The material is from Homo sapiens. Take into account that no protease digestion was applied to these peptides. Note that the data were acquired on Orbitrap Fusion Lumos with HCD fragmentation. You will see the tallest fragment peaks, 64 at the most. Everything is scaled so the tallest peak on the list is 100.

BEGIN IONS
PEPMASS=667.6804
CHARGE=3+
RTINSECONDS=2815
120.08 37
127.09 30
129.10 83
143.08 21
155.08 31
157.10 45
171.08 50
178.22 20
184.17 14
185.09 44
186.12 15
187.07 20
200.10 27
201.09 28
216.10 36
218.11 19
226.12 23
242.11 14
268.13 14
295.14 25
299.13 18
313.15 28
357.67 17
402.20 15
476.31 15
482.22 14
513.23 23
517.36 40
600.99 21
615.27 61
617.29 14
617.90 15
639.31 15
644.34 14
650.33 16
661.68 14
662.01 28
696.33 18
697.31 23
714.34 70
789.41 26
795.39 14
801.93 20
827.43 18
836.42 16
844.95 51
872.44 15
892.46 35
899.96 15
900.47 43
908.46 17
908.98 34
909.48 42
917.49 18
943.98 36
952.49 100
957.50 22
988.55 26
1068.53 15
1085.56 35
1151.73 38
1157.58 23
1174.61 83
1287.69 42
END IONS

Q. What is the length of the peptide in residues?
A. Length: 19 residues.

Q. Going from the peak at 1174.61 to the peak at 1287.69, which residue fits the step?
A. With a residue mass of 113.08, leucine or isoleucine (L/I) matches the gap of 113.08.

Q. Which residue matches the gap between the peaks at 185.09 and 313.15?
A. The interval measures 128.06 and matches glutamine (Q), residue mass 128.06.

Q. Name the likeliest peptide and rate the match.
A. PSQSTNVLGEAKKLNESQA
How sure: high

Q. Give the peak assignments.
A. a2 157.10, b2 185.09, int. GE 187.07, y2-H2O 200.10, y2-NH3 201.09, int. SQ 216.10, y2 218.11, b3-H2O 295.14, b3 313.15, int. STNV 402.20, b6 615.27, prec-H2O+++ 661.68, prec-NH3+++ 662.01, b7-H2O 696.33, b7-NH3 697.31, b7 714.34, y7 789.41, b8 827.43, y16++ 844.95, b17++ 892.46, y17-H2O++ 899.96, y17++ 908.98, y17++ 13C 909.48, y18-NH3++ 943.98, y18++ 952.49, y9 988.55, y11-NH3 1157.58, y11 1174.61, y12 1287.69

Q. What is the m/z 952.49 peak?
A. m/z: 952.49 | Ion: y18++ | Description: the last 18 residues (SQSTNVLGEAKKLNESQA), charge 2+